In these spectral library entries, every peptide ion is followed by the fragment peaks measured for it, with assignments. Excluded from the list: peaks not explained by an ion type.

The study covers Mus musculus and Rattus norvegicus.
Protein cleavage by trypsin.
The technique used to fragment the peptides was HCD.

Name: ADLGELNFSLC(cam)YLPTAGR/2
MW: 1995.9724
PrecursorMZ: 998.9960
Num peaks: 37
120.081 6 imm F
136.075 7 imm Y
171.113 5 internal LG
175.119 13 y1
187.071 9 b2
201.123 4 internal SL
215.139 5 internal EL-CO
228.134 6 internal LN
232.140 10 y2
243.134 4 internal EL
270.144 4 internal PTA
300.154 20 b3
303.177 7 y3
339.165 4 b4-H2O
357.175 8 b4
404.224 4 y4
413.240 6 internal LGEL
415.178 6 internal DLGE
458.224 5 a5
468.207 8 b5-H2O
484.251 5 y5-NH3
486.218 16 b5
501.277 100 y5
571.305 4 a6
599.301 6 b6
614.362 21 y6
696.317 5 b7-NH3
713.344 5 b7
777.422 18 y7
843.385 4 b8-NH3
860.408 6 b8
937.456 37 y8
1050.536 21 y9
1137.569 48 y10
1284.636 30 y11
1398.680 31 y12
1511.762 14 y13
P(correct): 99%

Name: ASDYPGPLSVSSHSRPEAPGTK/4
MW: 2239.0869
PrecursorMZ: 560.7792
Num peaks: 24
110.072 24 imm H
127.086 34 internal PG-CO
129.102 75 y1-H2O
130.086 29 y1-NH3
131.081 27 a2
136.076 100 imm Y
141.066 27 b2-H2O
147.113 62 y1
155.081 47 internal PG
159.076 35 b2
183.113 20 internal LS-H2O
201.123 49 internal LS
256.092 59 b3-H2O
274.101 60 b3
550.625 41 y16+++
550.959 48 y16+++ isotope
601.982 86 y18+++
627.318 47 y12++
676.848 29 y13++
682.340 53 y7-NH3
720.364 96 y14++
776.904 35 y15++
825.434 24 y16++
853.943 62 y17++
P(correct): 99%

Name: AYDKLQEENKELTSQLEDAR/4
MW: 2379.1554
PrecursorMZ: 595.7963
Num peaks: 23
101.071 19 imm Q
102.055 19 imm E
136.075 74 imm Y
175.119 31 y1
197.128 11 internal LT-H2O
207.113 70 a2
215.138 13 internal LT
216.098 9 internal SQ
235.107 20 b2
243.143 10 internal NK
244.129 13 internal DK
245.077 8 internal ED
246.155 100 y2
361.181 30 y3
490.225 63 y4
591.313 11 b5
603.308 71 y5
674.822 9 b11++
714.339 15 y6-NH3
719.368 10 b6
731.365 13 y6
818.400 18 y7
919.446 10 y8
P(correct): 99%

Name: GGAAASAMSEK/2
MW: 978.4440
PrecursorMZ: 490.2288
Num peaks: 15
102.055 10 imm E
129.102 100 y1-H2O
130.087 24 y1-NH3
147.113 33 y1
158.092 14 a3
186.087 59 b3
229.128 13 a4
257.122 12 b4
258.143 11 y2-H2O
283.142 11 y5++
363.183 18 y3
494.229 13 y4
652.294 57 y6
723.329 71 y7
794.371 42 y8
P(correct): 99%